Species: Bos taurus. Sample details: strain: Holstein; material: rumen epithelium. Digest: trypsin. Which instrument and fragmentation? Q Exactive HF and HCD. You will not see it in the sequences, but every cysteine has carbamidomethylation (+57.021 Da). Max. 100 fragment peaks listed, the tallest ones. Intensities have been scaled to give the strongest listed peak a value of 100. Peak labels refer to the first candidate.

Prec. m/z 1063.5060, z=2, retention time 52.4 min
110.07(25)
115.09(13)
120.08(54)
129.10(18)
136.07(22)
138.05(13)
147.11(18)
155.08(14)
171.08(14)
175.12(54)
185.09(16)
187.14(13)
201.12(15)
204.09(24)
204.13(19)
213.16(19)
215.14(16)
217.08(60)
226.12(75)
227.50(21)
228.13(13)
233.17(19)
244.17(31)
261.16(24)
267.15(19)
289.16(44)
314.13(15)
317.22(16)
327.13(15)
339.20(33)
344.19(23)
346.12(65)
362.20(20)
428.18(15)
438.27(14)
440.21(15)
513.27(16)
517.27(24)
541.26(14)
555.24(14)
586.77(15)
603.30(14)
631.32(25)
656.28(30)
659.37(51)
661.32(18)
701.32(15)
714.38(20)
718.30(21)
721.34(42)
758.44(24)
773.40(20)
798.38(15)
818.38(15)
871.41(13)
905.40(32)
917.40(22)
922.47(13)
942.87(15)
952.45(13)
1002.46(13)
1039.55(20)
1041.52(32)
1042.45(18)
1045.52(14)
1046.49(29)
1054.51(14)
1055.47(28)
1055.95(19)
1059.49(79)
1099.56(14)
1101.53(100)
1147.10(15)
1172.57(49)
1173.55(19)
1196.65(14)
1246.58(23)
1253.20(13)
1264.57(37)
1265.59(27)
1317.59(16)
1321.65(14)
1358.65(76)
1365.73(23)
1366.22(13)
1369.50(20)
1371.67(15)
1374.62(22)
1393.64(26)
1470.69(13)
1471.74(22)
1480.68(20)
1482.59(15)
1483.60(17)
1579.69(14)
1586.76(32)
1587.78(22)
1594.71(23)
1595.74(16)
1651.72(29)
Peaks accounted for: 175.12 [y1] | 517.27 [y4] | 818.38 [y6] | 905.40 [y7] | 1101.53 [y9] | 1264.57 [y10] | 1393.64 [y11] | 1480.68 [y12] | 1594.71 [y13] | 1651.72 [y14] | 261.16 [b2] | 362.20 [b3] | 1246.58 [y10-18] | 344.19 [b3-18] | 233.17 [a2] | 1054.51 [parent-18^2] | 120.08 [immonium F] | 136.07 [immonium Y]
Leading candidate: IFTLGNSEYPVSWDNEVR
Match probability: 99%
Alternatives: n/a
Modifications: none | Matched intensity: 23% | From protein: protein-histidine N-methyltransferase (SETD3, F6R2J7) | Location: 415-432 | Species: Bos taurus | Precursor neutral mass: 2124.997 Da